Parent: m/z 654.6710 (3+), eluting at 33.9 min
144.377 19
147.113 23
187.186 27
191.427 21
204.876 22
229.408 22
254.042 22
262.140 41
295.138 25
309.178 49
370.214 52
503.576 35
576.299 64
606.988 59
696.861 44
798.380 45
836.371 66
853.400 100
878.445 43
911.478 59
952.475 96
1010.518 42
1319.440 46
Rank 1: SGPAEKPMIVVNYKGEDK
How sure: 90%
Molecular formula: C86H140N22O28S
Theoretical neutral mass: 1960.9928 Da
Mass error: -0.8 ppm
Backbone bonds with an ion: 8 of 17
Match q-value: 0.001
Protein: Heat shock 70 kDa protein 3 (HSP70-3, O65719)
Precursor neutral mass: 1960.991 Da
Peaks accounted for:
| m/z | ion |
|---|---|
| 147.113 | y1 |
| 262.140 | y2 |
| 295.138 | b4-H2O |
| 576.299 | y5 |
| 696.861 | y12++ |
| 798.380 | b8 |
| 836.371 | y7-NH3 |
| 853.400 | y7 |
| 911.478 | b9 |
| 952.475 | y8 |
| 1010.518 | b10 |

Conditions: The specimen is from Arabidopsis thaliana. enzyme=trypsin.